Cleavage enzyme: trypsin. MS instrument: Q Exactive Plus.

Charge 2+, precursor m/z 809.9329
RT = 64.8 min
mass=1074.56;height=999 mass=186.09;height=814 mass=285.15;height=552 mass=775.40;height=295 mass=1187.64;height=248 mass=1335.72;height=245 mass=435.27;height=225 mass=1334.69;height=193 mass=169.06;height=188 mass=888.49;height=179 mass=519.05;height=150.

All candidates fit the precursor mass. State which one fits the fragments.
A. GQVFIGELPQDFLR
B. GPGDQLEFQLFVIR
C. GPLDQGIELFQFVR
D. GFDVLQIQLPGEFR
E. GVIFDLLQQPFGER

GQVFIGELPQDFLR (A). Compare the matched b and y ions: 8 for A, 0 for B, 0 for C, 0 for D and 0 for E.

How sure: very high, 99%
Identified fragments:
1074.56	y9
186.09	b2
285.15	b3
775.40	y6
1187.64	y10
435.27	y3
1334.69	y11
169.06	b2-NH3
888.49	y7